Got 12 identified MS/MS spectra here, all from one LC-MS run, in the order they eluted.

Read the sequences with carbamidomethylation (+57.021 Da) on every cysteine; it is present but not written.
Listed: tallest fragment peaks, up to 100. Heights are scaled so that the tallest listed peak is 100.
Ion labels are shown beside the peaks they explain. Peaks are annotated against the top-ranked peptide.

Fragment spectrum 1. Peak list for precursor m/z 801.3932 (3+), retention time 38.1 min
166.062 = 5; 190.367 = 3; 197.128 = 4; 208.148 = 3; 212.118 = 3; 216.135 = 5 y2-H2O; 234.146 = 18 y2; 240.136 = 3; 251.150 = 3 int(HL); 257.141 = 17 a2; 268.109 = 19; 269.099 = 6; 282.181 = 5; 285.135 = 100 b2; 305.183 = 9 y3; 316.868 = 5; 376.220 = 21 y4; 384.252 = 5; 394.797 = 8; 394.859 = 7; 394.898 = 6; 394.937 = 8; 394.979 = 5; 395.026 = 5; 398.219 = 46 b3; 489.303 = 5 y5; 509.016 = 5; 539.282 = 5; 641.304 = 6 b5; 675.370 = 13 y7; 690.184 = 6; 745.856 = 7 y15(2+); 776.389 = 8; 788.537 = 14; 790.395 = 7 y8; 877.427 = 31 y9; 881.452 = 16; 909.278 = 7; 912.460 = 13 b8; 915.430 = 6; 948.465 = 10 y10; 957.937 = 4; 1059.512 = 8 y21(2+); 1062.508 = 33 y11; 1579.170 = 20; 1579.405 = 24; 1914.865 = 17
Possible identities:
1. FHLQDSALDGKQNASDADIAASK, 0.99
Modified residues: none

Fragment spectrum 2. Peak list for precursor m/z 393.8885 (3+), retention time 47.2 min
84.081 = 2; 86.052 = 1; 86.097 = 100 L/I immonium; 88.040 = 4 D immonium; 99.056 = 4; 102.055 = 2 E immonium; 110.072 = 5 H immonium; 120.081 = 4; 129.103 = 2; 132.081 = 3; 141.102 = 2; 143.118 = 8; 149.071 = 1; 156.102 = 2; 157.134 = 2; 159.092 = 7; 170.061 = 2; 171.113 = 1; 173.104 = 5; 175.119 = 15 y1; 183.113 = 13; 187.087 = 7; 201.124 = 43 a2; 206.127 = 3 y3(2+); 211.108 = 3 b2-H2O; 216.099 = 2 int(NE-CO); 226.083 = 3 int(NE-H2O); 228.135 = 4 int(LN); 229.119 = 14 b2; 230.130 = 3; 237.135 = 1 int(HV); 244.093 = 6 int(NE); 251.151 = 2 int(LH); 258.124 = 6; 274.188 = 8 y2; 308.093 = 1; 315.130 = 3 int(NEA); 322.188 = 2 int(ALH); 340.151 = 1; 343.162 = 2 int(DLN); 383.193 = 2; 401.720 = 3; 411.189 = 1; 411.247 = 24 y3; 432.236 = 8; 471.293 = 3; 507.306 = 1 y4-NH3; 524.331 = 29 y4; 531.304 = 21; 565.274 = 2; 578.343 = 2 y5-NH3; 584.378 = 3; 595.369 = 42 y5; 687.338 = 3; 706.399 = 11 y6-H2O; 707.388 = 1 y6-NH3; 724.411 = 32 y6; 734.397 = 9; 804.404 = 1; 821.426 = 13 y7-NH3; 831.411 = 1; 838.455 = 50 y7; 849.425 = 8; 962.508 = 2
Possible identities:
1. LDLNEALHVR, 0.99
Modified residues: none

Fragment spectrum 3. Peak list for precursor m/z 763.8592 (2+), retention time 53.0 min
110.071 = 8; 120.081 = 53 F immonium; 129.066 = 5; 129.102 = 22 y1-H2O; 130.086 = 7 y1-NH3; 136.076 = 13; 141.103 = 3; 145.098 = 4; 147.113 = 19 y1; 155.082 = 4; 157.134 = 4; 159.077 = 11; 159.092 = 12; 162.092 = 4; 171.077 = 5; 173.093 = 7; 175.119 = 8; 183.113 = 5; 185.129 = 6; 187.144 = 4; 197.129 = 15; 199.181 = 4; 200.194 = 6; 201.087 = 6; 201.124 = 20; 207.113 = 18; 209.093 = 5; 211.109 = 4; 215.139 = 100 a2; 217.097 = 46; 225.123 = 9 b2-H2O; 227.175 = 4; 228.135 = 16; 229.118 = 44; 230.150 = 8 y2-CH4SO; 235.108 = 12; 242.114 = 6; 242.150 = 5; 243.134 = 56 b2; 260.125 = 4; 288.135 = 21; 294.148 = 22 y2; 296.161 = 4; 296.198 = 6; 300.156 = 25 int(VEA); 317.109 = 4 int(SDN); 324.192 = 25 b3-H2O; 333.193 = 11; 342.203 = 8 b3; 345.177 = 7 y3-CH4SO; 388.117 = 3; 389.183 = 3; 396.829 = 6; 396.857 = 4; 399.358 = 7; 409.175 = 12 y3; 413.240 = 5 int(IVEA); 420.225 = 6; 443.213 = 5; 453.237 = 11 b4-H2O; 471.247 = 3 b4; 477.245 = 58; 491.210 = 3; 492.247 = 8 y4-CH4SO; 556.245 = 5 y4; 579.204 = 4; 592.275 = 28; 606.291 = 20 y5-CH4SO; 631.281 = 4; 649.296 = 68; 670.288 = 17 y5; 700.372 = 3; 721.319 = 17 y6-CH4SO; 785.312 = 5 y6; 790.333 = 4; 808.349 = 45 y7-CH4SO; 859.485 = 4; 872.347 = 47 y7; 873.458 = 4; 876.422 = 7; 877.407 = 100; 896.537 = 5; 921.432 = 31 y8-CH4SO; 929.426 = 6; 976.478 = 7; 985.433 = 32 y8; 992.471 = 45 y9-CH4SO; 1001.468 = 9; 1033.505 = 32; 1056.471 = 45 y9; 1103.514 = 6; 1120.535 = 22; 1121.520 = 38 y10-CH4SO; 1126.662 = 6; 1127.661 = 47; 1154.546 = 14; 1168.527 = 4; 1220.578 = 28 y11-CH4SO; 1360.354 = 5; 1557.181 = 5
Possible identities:
1. EIVEALSDNFDM(ox)K, 0.99
Modified residues: oxidation on M12

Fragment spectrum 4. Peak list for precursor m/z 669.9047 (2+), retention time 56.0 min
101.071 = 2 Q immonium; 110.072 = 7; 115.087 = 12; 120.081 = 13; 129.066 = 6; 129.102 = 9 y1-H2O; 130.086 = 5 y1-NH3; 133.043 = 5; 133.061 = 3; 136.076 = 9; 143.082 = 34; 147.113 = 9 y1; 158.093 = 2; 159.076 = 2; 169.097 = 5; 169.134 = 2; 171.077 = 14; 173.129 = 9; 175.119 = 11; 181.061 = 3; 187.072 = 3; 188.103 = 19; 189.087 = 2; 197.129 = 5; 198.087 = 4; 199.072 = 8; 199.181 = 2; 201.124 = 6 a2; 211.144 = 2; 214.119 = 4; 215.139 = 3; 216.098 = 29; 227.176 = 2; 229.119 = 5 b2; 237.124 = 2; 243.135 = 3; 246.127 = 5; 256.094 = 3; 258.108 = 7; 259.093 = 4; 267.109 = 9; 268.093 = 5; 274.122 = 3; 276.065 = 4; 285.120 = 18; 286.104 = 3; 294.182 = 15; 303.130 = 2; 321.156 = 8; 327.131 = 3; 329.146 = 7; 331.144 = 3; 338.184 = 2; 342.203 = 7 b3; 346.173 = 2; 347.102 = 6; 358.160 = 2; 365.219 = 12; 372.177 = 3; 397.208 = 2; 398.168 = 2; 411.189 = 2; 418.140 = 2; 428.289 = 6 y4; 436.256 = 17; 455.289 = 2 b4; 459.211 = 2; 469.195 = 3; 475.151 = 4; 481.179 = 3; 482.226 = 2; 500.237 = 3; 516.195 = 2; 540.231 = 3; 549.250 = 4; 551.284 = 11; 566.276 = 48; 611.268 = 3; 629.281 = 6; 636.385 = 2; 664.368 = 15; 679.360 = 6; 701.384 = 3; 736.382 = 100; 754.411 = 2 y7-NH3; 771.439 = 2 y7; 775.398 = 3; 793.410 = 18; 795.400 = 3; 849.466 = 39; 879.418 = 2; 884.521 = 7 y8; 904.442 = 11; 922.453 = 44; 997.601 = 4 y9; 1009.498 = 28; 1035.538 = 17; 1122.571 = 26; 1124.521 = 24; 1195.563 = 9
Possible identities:
1. LDILLQQSPALK, 0.90
Modified residues: none

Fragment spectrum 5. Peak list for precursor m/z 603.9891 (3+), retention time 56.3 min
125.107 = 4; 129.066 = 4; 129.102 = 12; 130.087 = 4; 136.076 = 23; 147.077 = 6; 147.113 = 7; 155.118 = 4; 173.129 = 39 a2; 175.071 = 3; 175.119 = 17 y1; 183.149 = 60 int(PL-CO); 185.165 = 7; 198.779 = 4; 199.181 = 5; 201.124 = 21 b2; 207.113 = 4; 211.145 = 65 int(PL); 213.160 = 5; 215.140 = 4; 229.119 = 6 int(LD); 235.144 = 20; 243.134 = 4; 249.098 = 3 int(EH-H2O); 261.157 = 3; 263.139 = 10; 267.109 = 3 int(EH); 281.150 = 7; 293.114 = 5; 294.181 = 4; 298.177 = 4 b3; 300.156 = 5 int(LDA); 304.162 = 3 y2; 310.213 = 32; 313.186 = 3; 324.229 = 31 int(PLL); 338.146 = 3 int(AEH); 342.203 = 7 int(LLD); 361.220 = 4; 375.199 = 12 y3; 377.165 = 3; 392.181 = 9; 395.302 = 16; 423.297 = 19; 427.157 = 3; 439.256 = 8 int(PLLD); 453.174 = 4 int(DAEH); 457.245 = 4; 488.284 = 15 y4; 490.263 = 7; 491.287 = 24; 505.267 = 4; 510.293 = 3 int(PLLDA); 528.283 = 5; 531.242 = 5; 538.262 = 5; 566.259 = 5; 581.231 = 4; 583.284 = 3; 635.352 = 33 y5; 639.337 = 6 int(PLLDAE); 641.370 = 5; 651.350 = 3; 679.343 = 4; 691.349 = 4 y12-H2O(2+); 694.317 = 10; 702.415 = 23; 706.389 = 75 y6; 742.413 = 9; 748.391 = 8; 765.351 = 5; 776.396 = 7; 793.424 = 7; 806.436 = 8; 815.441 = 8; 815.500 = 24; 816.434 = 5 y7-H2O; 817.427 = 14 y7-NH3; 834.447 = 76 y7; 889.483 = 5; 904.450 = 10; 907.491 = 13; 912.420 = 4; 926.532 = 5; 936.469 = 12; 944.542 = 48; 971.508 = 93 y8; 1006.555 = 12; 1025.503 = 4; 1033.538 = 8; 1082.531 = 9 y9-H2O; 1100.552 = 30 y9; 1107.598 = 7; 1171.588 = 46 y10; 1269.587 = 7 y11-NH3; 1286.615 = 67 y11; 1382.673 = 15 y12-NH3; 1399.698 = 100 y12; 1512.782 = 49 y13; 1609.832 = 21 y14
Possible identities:
1. LSPLLDAEHQAFLAER, 0.99
Modified residues: none

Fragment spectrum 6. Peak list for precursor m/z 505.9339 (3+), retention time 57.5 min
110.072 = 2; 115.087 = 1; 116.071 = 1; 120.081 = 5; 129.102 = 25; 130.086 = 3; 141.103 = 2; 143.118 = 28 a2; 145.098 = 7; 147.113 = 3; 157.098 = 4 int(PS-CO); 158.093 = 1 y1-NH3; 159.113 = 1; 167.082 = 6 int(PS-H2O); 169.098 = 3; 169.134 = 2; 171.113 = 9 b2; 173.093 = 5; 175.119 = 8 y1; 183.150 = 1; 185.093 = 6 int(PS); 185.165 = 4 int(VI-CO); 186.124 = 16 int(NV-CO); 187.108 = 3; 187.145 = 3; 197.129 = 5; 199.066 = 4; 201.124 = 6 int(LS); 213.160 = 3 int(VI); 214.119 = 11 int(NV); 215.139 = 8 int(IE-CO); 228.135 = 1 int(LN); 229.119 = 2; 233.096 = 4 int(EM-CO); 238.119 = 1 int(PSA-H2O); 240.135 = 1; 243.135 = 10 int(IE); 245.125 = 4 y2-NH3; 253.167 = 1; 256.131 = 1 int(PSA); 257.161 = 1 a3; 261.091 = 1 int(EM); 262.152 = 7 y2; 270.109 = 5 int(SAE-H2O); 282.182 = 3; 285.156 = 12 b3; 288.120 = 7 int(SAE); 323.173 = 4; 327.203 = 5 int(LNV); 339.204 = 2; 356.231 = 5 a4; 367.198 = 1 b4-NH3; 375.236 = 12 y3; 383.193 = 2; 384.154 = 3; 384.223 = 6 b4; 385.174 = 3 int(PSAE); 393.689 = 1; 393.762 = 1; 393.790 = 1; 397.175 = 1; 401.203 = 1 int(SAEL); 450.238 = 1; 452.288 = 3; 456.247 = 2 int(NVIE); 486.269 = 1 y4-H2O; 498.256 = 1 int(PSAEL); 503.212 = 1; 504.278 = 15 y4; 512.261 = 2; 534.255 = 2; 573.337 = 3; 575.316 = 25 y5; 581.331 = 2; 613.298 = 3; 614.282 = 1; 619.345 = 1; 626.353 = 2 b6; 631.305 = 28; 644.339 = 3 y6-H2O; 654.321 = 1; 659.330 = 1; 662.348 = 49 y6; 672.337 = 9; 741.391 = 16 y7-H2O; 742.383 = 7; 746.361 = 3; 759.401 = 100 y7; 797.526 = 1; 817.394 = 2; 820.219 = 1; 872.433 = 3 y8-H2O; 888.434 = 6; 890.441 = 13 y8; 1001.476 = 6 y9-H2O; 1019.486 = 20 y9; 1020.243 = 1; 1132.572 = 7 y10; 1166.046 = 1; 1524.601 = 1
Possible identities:
1. GLNVIEMPSAELSR, 0.99
Modified residues: none

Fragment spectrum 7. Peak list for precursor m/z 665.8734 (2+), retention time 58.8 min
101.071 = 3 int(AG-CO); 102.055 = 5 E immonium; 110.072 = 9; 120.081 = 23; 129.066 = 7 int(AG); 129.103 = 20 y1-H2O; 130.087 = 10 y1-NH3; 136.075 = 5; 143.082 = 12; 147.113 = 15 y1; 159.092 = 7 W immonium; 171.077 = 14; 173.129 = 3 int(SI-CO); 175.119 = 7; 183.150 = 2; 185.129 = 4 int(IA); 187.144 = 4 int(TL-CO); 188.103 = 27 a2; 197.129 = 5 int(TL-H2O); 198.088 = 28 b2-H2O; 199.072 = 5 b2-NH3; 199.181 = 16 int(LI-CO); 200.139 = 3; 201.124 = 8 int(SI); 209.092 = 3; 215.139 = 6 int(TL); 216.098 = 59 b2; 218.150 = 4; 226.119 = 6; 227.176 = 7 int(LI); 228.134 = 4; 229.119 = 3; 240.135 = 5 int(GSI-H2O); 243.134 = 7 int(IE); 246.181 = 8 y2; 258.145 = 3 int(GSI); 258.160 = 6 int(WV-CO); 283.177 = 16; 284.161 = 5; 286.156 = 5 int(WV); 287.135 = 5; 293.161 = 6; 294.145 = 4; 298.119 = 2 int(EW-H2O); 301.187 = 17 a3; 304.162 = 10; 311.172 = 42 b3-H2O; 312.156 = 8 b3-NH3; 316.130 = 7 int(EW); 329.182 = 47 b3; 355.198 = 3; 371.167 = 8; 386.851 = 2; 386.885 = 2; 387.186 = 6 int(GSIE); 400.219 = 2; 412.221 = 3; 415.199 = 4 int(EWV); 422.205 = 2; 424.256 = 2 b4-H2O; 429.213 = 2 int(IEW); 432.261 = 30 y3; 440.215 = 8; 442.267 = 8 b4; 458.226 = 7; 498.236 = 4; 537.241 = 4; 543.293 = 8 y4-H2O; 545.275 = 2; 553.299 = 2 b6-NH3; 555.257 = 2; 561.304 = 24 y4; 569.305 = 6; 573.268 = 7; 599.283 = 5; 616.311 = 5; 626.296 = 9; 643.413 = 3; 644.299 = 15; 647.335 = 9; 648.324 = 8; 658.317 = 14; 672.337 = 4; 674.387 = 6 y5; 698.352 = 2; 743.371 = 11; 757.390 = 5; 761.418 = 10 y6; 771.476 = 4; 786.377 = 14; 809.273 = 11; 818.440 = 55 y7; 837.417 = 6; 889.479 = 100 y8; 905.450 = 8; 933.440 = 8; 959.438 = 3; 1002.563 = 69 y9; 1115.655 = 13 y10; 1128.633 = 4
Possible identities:
1. NTLIAGSIEWVK, 0.99
Modified residues: none

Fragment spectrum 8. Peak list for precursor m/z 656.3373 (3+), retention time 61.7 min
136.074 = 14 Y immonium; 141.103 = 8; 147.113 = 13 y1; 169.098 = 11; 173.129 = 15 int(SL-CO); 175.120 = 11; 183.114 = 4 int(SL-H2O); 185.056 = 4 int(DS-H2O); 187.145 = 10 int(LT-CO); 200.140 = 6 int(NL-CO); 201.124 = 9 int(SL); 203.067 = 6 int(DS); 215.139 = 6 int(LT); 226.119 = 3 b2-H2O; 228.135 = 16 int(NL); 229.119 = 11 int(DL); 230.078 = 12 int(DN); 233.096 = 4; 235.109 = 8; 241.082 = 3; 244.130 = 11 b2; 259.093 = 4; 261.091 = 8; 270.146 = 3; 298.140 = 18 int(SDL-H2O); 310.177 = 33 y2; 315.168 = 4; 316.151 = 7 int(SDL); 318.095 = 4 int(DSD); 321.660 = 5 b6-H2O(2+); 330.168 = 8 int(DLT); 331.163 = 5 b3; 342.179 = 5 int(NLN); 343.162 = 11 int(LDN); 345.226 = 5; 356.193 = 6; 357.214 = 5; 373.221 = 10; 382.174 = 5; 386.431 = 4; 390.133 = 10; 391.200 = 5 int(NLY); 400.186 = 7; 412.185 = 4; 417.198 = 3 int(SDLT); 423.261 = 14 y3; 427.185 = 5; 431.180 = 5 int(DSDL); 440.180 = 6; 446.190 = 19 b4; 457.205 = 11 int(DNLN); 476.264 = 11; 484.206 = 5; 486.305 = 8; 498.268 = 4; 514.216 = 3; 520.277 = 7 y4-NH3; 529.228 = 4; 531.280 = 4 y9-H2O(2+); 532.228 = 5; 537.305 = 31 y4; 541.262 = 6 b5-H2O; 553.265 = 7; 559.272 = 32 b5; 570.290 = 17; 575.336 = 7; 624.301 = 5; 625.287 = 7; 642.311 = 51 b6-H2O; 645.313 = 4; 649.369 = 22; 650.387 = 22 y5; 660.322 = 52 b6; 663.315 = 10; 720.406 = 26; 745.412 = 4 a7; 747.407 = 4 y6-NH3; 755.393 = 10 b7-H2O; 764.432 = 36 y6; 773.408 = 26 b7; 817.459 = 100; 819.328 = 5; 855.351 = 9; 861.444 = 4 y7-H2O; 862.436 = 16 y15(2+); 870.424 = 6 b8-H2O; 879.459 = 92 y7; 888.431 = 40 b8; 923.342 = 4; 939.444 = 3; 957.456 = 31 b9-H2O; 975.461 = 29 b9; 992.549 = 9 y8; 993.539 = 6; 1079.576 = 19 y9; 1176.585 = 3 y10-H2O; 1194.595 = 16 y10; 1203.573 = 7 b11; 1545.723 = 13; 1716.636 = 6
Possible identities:
1. KDSDLTLDSLDNLNLYK, 0.99
Modified residues: none

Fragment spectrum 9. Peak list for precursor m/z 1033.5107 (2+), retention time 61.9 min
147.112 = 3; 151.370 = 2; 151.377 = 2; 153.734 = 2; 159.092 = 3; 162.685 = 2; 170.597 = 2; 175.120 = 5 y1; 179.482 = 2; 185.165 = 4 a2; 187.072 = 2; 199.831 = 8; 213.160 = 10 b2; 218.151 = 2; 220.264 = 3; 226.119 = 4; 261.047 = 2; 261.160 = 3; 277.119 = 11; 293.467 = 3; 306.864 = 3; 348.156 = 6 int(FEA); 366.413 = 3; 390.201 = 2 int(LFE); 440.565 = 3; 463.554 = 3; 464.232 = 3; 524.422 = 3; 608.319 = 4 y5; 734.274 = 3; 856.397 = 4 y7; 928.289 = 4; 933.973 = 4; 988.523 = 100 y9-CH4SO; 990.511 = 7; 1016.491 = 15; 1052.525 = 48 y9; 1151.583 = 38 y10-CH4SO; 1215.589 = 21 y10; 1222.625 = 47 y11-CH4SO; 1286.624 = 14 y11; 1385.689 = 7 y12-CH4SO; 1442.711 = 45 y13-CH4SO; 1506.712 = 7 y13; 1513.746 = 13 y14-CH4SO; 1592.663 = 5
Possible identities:
1. VLFEAGYAYPVTM(ox)NATFR, 0.90
Modified residues: oxidation on M13

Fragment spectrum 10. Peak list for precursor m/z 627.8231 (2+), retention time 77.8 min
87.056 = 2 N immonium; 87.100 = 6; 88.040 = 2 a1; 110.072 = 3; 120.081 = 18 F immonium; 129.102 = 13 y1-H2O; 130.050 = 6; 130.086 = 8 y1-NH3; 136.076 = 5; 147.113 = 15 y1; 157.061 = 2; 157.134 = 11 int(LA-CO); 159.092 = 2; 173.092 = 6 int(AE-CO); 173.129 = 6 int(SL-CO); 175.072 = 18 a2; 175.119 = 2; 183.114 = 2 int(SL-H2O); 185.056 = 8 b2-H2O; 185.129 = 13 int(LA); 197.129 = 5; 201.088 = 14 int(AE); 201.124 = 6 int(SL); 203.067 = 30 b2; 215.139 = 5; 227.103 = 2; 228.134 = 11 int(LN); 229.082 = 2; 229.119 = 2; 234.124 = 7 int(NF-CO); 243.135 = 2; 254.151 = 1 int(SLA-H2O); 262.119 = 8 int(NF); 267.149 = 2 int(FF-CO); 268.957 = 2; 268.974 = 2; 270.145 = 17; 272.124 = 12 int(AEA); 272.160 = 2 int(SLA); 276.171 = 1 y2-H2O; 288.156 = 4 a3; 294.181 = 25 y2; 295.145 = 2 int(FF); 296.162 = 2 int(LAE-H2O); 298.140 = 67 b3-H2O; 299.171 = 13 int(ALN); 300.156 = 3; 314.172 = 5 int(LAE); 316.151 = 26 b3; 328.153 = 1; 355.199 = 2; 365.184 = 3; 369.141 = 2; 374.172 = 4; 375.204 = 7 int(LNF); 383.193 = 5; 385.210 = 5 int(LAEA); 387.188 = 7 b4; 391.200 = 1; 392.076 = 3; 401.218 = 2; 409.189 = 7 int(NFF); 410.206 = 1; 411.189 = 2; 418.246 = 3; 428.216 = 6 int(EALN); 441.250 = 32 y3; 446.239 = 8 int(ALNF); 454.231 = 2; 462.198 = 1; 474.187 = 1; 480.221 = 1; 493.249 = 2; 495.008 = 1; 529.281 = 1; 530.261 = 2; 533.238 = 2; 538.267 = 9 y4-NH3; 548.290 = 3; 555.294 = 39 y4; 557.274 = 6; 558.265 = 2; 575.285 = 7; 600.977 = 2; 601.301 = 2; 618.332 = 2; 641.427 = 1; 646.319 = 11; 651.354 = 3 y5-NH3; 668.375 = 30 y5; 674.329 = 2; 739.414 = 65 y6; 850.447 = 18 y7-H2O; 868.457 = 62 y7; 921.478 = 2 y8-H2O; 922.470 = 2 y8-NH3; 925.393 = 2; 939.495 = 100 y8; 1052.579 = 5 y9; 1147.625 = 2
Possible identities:
1. DSLAEALNFFK, 0.99
Modified residues: none

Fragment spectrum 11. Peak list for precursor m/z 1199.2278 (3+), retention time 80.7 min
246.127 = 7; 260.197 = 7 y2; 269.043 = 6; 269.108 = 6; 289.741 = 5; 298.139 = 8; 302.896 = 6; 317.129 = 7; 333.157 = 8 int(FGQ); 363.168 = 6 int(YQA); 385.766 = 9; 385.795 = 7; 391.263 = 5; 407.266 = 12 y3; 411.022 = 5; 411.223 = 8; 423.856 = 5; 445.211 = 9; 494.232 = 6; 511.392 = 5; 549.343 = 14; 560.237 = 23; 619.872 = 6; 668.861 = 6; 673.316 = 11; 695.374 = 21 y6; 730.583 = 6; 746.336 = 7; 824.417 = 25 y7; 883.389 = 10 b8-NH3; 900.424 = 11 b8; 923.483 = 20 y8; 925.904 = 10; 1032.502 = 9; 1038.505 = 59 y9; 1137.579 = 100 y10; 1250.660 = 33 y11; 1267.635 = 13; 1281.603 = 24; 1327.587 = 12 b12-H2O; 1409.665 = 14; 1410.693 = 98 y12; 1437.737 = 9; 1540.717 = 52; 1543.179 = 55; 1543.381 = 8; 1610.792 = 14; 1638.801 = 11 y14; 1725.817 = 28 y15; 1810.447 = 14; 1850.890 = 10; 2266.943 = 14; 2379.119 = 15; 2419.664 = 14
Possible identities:
1. YAFGQYGLTDQTYQAYSDICIVDVESNSFIK, 0.90
Modified residues: only the fixed ones

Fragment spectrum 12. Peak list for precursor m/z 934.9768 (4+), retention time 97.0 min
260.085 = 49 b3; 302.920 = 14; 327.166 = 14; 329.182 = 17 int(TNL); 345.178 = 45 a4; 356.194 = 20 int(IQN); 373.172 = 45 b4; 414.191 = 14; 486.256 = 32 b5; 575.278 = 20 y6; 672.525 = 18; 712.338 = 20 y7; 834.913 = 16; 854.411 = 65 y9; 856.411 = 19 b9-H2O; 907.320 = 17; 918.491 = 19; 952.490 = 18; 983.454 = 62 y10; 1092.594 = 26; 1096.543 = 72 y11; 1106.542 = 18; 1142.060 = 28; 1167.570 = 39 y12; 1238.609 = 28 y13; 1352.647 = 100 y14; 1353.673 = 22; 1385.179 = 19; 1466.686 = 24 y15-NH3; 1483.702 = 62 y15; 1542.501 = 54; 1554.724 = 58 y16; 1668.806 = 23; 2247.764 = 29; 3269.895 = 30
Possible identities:
1. SDGLLEASTIIQNIASQTNLLAMNAAIEAAHAGNEGK, 0.90
Modified residues: none

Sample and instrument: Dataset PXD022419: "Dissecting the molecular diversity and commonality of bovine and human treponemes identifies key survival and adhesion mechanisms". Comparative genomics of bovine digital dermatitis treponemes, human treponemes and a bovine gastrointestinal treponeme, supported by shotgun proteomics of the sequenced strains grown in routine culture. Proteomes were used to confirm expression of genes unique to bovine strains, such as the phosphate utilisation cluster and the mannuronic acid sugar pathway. Sample details: organism: Treponema phagedenis; material: cell pellet. Protease for the digest: trypsin. The spectra were recorded on Q Exactive.